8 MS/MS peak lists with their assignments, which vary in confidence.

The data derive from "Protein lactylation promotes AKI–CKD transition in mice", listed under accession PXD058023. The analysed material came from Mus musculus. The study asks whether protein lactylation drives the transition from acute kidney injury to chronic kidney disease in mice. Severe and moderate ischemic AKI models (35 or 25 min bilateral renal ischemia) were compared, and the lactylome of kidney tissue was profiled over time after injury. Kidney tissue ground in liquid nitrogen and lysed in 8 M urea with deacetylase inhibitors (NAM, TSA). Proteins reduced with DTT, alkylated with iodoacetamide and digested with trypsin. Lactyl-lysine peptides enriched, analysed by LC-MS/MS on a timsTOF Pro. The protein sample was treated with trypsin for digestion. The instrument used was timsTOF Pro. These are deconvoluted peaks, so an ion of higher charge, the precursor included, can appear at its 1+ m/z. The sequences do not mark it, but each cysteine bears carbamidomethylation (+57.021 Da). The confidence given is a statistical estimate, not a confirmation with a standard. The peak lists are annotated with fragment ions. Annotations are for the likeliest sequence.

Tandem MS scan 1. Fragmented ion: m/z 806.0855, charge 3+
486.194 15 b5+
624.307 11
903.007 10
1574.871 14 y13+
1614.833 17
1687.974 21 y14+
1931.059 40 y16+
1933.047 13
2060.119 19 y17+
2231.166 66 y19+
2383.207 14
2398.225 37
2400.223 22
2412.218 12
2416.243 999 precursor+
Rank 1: NAGNEQDLGIQYK(hib)ALKPEVDK
Confidence: 20%
Alternative assignments: NAGNEQDLGIQYKALK(hib)PEVDK, 15%; something unlisted, 65%
Same sequence; the site is what is uncertain.
Measured neutral mass: 2415.235 Da

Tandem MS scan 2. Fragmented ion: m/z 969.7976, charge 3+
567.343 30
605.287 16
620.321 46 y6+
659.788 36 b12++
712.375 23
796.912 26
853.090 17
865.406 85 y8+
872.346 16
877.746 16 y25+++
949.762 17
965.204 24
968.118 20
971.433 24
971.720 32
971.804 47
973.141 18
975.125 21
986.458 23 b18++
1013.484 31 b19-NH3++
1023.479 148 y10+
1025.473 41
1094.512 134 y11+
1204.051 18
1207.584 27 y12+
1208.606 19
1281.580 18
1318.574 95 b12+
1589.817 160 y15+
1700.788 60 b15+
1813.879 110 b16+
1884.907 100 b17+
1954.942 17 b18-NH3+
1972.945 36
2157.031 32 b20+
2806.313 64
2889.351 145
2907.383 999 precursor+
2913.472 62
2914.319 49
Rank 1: LYWSDHGTDSGVPAK(hib)IASANMDGTSLK
Confidence: 40%
Alternative assignments: something unlisted, 60%
Measured neutral mass: 2906.371 Da

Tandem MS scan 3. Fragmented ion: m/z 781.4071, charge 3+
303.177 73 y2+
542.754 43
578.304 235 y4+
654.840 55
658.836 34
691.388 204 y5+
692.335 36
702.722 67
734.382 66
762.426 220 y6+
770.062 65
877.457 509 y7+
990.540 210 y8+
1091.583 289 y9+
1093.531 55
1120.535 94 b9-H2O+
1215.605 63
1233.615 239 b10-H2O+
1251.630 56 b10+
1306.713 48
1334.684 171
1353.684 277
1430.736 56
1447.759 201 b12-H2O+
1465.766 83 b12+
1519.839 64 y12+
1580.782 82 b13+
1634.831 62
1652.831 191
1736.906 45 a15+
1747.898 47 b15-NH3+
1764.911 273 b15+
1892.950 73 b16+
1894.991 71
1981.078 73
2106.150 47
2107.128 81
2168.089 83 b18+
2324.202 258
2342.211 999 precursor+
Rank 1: EKFDATMK(hib)TLTIDAIQFQR
Confidence: 85%
Alternative assignments: EK(hib)FDATMKTLTIDAIQFQR, 5%
Same sequence; the site is what is uncertain.
Cleavages seen: 10 of 18
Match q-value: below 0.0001
Source protein: Carnitine O-palmitoyltransferase 2, mitochondrial (Cpt2, P52825)
Measured neutral mass: 2341.199 Da
Order not shown by the fragments: E1-M7, K8-L10

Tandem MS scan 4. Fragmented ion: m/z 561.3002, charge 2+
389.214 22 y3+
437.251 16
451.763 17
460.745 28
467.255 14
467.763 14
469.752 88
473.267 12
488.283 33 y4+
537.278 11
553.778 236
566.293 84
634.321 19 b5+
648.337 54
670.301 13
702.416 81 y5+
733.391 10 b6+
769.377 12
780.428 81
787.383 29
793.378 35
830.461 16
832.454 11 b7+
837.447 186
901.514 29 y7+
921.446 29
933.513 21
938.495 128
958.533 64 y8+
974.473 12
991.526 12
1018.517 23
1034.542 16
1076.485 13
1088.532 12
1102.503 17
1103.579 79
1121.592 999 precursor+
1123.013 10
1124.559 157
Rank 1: YGAQK(hib)VVDR
Confidence: 40%
Alternative assignments: something unlisted, 60%
Measured neutral mass: 1120.586 Da

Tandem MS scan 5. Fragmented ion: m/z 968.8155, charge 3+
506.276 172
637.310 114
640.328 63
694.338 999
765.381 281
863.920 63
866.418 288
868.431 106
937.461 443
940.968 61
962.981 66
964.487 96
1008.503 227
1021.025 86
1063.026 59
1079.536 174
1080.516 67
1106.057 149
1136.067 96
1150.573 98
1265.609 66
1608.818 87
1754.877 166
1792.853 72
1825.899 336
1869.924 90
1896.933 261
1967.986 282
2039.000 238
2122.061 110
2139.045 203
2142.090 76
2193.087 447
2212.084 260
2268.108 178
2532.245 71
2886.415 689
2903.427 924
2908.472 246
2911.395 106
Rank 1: not identified
Measured neutral mass: 2903.425 Da

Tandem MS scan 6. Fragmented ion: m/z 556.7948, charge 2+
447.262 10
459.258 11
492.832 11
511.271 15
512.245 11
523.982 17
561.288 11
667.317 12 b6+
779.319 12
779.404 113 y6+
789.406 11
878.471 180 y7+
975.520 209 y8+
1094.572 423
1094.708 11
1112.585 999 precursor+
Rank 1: HPVGFEGK(hib)R
Confidence: 90%
Alternative assignments: none in contention
Cleavages seen: 4 of 8
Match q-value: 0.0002
Source protein: Dimethylaniline monooxygenase [N-oxide-forming] 2 (Fmo2, Q8K2I3)
Measured neutral mass: 1111.575 Da
Order not shown by the fragments: G4-E6, G7-R9

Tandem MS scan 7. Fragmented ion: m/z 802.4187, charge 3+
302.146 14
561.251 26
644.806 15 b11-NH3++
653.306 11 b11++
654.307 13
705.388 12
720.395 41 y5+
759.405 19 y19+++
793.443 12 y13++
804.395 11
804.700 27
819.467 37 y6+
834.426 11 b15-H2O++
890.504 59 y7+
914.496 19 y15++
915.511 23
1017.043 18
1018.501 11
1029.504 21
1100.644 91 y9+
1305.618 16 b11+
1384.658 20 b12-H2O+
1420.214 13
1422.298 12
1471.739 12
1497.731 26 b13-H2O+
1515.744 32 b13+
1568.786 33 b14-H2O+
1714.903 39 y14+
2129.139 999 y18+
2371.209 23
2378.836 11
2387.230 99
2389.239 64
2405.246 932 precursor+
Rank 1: EFPGFLENQKDPLAVDK(hib)IMK
Confidence: 40%
Alternative assignments: something unlisted, 60%
Measured neutral mass: 2404.234 Da

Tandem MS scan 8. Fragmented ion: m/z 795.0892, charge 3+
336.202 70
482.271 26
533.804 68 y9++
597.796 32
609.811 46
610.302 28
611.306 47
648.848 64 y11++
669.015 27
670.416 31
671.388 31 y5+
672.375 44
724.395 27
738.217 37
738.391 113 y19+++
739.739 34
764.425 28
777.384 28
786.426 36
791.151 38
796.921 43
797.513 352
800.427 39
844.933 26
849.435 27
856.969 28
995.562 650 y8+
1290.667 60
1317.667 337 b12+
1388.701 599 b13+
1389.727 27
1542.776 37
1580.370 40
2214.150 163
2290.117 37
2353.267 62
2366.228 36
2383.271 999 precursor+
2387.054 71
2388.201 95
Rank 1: VAPEEHPTLLTEAPLNPK(hib)ANR
Confidence: 25%
Alternative assignments: something unlisted, 75%
Measured neutral mass: 2382.246 Da